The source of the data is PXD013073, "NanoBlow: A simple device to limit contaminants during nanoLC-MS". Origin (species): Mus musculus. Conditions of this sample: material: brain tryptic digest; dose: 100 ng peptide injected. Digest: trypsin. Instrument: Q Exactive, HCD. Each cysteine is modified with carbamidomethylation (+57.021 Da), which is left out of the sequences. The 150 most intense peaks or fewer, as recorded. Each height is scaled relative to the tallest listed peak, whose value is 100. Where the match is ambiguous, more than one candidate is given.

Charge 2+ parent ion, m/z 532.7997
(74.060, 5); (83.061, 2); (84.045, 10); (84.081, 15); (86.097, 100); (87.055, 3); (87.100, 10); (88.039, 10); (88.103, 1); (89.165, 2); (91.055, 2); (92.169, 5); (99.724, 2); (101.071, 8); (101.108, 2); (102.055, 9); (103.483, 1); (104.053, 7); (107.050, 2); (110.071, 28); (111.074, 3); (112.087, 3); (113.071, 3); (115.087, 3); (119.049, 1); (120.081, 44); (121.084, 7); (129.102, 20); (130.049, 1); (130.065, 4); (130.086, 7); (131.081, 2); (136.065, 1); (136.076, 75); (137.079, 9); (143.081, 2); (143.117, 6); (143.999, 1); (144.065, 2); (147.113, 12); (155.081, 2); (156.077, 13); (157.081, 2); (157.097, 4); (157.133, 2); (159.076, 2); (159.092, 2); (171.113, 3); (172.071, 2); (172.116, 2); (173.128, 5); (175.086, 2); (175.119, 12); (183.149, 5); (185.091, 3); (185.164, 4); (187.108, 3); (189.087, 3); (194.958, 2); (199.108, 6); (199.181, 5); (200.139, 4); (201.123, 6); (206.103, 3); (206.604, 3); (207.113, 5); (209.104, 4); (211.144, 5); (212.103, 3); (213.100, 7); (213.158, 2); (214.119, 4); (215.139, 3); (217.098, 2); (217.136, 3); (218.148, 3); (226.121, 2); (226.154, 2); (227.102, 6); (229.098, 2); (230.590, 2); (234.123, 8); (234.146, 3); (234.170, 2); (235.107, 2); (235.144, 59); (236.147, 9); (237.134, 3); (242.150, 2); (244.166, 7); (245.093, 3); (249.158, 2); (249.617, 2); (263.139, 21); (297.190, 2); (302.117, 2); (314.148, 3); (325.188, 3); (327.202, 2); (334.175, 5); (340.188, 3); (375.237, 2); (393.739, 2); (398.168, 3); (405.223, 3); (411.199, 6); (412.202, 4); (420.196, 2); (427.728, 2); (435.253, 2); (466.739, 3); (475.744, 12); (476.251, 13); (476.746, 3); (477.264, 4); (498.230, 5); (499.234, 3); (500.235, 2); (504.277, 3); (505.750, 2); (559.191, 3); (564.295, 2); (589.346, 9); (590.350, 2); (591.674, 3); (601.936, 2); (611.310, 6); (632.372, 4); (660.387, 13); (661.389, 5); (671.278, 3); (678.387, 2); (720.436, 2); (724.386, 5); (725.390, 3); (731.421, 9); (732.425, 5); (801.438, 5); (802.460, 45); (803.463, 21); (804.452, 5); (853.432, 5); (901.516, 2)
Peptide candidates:
  YVAAALAVMR [secure, 99%]
PTMs: none
Precursor error: +0.0 ppm
Cleavages seen: 7 of 9
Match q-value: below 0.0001
Protein's organism: Mus musculus
Fragment ions:
imm(L/I)	86.097
imm(L/I) iso1	87.100
imm(L/I) iso2	88.103
imm(M)	104.053
imm(R-NH3)	112.087
int(AA-CO)	115.087
imm(Y)	136.076
imm(Y) iso1	137.079
int(AA)	143.081
int(VA-CO)	143.117
int(VA)	171.113
y1	175.119
int(AAA)	214.119
a2	235.144
a2 iso1	236.147
int(VAA)	242.150
b2	263.139
int(AAAL)	327.202
b3	334.175
y3	405.223
b5	476.251
y5	589.346
y5 iso1	590.350
y6	660.387
y6 iso1	661.389
y7	731.421
y7 iso1	732.425
y8	802.460
y8 iso1	803.463
y9	901.516